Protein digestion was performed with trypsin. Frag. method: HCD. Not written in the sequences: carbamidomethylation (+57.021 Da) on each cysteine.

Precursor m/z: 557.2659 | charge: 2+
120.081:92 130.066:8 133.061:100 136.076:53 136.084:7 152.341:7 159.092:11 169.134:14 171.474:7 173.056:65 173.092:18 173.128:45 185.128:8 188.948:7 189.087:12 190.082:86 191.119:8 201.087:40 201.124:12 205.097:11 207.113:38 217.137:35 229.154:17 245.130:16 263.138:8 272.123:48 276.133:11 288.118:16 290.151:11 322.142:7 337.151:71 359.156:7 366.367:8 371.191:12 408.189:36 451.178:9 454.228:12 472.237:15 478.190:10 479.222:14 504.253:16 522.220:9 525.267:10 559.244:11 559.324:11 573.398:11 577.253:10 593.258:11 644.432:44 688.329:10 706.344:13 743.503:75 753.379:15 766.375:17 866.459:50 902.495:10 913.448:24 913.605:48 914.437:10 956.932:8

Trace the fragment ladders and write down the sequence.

The 2+ precursor at m/z 557.2659 corresponds to a neutral mass of 1112.517 Da.

y series read C-terminus first; origin at water plus a proton (19.018):
y1 133.061: +114.043 = N
y2 190.082: +57.021 = G
y3 337.151: +147.069 = F
y4 408.189: +71.038 = A
y5 479.222: +71.033 = A
Gap between the last y ion and the whole peptide (MH+): 634.30 = a gap of unknown composition

b-ion series, N-terminus onward, starting at 1.007 (a proton):
b 322.142: +321.135 = a gap of unknown composition
b 451.178: +129.036 = E
b 522.220: +71.042 = A
b 706.344: +184.124 = a mass that would fit A + L/I

From b 522.220, y 479.222 and the neutral mass: 113.09 = L/I

So far the sequence reads [321.135 Da]EALAAFGN, with masses in place of the unread parts. Any L could be I.

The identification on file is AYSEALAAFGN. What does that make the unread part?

321.135: AYS, 321.132 by calculation
Total: 1112.514 Da calculated, 1112.517 Da from the precursor.

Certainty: firm, 99%
Fragment ions:
133.061  y1
120.081  immonium F
190.082  y2
337.151  y3
173.056  y2-NH3
136.076  immonium Y
201.087  internal EA
207.113  a2
408.189  y4
173.092  internal EA-CO
288.118  internal SEA
479.222  y5
706.344  b7
290.151  internal AAF
276.133  internal AFG
205.097  internal FG
688.329  b7-H2O
522.220  b5
451.178  b4
185.128  internal AL
322.142  b3